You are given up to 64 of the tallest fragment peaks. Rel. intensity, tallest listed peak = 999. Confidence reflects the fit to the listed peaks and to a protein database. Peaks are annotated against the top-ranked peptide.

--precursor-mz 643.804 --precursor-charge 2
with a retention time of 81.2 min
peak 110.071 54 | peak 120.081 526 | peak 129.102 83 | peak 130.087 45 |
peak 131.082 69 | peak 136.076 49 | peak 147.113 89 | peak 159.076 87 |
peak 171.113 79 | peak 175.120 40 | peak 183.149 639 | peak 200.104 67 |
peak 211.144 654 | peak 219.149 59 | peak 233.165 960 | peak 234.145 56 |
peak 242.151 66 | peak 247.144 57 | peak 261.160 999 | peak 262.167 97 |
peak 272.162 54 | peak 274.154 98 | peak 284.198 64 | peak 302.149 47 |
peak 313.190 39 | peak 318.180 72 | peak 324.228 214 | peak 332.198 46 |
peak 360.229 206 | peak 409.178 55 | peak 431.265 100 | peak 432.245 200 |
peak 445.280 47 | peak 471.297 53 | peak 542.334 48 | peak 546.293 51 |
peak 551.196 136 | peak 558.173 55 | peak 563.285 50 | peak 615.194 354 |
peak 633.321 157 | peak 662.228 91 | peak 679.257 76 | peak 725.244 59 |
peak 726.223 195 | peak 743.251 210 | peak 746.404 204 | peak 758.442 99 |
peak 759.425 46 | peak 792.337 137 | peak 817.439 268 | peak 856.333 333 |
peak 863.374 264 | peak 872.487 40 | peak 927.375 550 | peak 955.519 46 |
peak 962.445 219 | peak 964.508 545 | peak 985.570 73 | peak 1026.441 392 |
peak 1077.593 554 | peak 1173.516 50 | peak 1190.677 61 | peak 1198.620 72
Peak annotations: 261.160 is b2, 233.165 is a2, 927.375 is y8, 120.081 is imm F, 1026.441 is y9, 615.194 is y5, 856.333 is y7, 863.374 is y8-64, 962.445 is y9-64, 743.251 is y6, 360.229 is b3, 726.223 is y6-17, 792.337 is y7-64, 551.196 is y5-64, 431.265 is b4, 147.113 is y1, 129.102 is y1-18, 171.113 is internal-VA, 679.257 is y6-64, 318.180 is internal-FVA, 242.151 is internal-LQ, 284.198 is internal-VAL, 725.244 is y6-18, 219.149 is internal-FV-28, 247.144 is internal-FV, 558.173 is y4, 409.178 is y3, 1173.516 is y10, 130.087 is y1-17
Peptide candidates:
#1 LFVALQGC[Methylthio]M[Oxidation]DK, 0.99
Modified residues: methylthio (MMTS) blocking on C8 and oxidation on M9
Formula: C55H91N13O16S3
Intensity explained: 56%
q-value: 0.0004
Order taken from the database: M9-D10

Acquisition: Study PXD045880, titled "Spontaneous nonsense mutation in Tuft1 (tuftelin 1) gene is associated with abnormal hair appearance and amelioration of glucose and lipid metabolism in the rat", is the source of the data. The sample comes from Rattus norvegicus. Experimental condition: strain: BXH6 recombinant inbred; material: liver; genotype: Tuft1 nonsense mutant. Proteolysis was carried out with trypsin. Fragmentation: HCD; instrument: Orbitrap Exploris 480.